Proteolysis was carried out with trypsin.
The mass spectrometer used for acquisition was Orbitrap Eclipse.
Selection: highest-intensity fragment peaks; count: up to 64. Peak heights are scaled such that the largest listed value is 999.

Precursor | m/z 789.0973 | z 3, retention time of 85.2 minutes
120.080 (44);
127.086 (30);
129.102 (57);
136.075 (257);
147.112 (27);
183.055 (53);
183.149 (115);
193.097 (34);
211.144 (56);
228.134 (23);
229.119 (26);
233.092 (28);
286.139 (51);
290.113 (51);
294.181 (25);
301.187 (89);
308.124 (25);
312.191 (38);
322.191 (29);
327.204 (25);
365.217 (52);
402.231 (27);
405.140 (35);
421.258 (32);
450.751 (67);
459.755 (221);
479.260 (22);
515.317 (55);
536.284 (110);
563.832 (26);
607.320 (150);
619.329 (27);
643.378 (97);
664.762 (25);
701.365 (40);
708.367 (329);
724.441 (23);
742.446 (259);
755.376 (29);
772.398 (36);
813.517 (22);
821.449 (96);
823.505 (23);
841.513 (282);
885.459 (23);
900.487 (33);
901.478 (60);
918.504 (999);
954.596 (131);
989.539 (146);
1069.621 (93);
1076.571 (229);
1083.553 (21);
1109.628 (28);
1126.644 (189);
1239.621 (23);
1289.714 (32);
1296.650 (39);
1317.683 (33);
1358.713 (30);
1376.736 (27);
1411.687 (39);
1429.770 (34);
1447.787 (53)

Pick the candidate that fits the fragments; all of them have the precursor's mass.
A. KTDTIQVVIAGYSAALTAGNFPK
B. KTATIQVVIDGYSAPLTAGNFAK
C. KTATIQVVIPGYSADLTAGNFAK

Best fit: B

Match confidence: secure
Ion assignments: {"120.080": "immonium F", "129.102": "y1-H2O", "136.075": "immonium Y", "147.112": "y1", "183.149": "int. PL-CO", "211.144": "int. PL", "228.134": "int. QV", "229.119": "int. ID", "286.139": "int. IDG", "290.113": "int. GYS-H2O", "294.181": "int. PLT-H2O", "301.187": "b3", "308.124": "int. GYS", "312.191": "int. PLT", "322.191": "b6++", "327.204": "int. QVV", "365.217": "y3", "402.231": "b4", "421.258": "b8++", "450.751": "y9-H2O++", "459.755": "y9++", "479.260": "y4", "515.317": "b5", "536.284": "y5", "563.832": "b11++", "607.320": "y6", "643.378": "b6", "708.367": "y7", "724.441": "b7-H2O", "742.446": "b7", "813.517": "a8", "821.449": "y8", "823.505": "b8-H2O", "841.513": "b8", "900.487": "y9-H2O", "901.478": "y9-NH3", "918.504": "y9", "954.596": "b9", "989.539": "y10", "1069.621": "b10", "1076.571": "y11", "1109.628": "b11-NH3", "1126.644": "b11", "1239.621": "y12", "1289.714": "b12", "1296.650": "y13", "1376.736": "b13", "1411.687": "y14", "1429.770": "b14-H2O", "1447.787": "b14"}